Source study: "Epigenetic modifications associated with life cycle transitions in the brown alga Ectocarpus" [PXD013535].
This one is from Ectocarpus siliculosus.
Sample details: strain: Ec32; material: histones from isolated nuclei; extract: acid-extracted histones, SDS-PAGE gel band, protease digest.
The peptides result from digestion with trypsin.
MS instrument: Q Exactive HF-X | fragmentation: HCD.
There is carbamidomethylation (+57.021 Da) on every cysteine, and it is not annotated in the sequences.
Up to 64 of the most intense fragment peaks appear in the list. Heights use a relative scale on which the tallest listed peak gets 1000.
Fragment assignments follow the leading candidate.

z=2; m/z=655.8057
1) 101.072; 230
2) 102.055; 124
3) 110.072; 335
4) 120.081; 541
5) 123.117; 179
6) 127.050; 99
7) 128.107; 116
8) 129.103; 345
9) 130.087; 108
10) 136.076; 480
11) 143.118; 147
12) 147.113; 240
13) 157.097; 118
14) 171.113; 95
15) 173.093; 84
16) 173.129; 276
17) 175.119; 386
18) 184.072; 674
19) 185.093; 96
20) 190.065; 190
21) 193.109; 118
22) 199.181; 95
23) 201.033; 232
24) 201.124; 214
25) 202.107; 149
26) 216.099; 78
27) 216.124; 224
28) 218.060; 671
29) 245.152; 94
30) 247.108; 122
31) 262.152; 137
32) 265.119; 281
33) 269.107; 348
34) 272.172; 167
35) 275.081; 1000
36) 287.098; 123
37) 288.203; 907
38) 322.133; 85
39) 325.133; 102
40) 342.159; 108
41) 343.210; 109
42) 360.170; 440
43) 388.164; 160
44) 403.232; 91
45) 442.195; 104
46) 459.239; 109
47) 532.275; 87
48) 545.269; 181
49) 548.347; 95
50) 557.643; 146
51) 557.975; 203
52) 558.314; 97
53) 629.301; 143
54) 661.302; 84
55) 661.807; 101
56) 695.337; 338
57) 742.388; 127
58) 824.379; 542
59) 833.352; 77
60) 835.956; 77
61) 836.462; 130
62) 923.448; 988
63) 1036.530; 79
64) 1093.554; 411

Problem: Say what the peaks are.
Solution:
y1+: 175.119
y2+: 288.203
y3+: 403.232
y4+: 532.275
y5+: 695.337
y6+: 824.379
y7+: 923.448
y8+: 1036.530
y9+: 1093.554
b2+: 218.060
b3+: 275.081
b4+: 388.164
a2+: 190.065
a4+: 360.170
internal-GI-CO: 143.118
internal-GI: 171.113
imm(E): 102.055
imm(Y): 136.076

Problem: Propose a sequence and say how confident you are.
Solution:
1. GCGIVEYEDIR (prob. 0.99)